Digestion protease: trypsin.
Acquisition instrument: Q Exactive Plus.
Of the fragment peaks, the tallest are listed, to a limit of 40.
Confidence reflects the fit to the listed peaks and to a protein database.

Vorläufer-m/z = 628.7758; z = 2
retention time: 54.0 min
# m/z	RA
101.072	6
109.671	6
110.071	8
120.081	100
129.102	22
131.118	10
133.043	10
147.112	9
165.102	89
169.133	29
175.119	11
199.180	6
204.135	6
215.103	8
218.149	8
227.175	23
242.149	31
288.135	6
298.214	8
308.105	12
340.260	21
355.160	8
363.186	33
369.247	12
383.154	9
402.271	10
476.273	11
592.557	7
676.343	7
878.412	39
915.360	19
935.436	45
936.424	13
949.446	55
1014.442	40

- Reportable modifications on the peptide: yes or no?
  Yes; carbamidomethylation on C2.

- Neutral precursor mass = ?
  (m/z − 1.00728) × 2 = 1255.537 Da.

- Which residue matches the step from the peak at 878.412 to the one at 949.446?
  Subtraction gives 71.034, which matches the residue mass of alanine (A) (71.037).

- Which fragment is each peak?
  * 120.081 = F immonium
* 129.102 = y_1-H2O
* 133.043 = C(cam) immonium
* 147.112 = y_1
* 308.105 = b_2
* 363.186 = y_3
* 476.273 = y_4
* 676.343 = y_6
* 878.412 = y_8
* 949.446 = y_9

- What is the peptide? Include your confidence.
  FC[+57.0215]ASDAEISEK
Match probability: 99%